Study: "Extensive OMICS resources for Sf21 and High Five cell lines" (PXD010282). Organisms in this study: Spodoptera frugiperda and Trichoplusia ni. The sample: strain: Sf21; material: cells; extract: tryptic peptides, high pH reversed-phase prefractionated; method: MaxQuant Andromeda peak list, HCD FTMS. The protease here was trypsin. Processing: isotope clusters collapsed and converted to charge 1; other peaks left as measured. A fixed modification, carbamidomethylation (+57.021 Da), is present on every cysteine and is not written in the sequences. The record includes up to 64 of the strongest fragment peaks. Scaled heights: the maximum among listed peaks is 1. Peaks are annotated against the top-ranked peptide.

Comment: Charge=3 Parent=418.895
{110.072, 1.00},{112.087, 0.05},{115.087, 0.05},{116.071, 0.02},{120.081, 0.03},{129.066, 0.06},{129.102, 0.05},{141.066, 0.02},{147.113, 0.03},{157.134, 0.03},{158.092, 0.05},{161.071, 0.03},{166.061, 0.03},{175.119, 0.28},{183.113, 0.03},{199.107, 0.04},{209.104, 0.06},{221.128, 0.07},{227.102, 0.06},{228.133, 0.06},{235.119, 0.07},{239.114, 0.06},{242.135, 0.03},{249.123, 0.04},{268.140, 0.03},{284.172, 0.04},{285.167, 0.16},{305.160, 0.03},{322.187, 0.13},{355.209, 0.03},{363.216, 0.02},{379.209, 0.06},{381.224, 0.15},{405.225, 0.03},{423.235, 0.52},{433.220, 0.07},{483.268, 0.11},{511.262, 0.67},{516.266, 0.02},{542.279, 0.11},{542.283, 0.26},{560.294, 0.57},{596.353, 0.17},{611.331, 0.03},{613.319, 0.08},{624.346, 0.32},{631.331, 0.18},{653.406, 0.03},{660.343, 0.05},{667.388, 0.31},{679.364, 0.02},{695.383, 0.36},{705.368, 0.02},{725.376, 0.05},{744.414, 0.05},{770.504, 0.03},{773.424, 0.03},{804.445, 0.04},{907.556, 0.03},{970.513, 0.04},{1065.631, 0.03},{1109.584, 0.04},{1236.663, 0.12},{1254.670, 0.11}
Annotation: 175.119 (y1), 322.187 (y2), 423.235 (y3), 560.294 (y4), 631.331 (y5), 744.414 (y6), 970.513 (y8), 129.066 (b2), 285.167 (b3), 511.262 (b5), 624.346 (b6), 695.383 (b7), 158.092 (y1-NH3), 305.160 (y2-NH3), 405.225 (y3-H2O), 542.283 (y4-H2O), 613.319 (y5-H2O), 1109.584 (y9-NH3), 268.140 (b3-NH3), 483.268 (a5), 596.353 (a6), 667.388 (a7), 1254.670 (prec), 199.107 (internal PE-CO), 209.104 (internal AH), 221.128 (internal TF-CO), 227.102 (internal PE), 239.114 (internal HT), 249.123 (internal TF), 110.072 (H immonium), 112.087 (R-NH3 immonium), 120.081 (F immonium)
First choice: GARPELAHTFR
Posterior probability: 0.99
Modifications: none; Formula: C55H87N19O15; Matched intensity: 80%; Bond coverage: 8 of 10; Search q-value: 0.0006; Observed mass: 1253.663 Da; Residues whose order the peaks leave open: G1-A2, P4-E5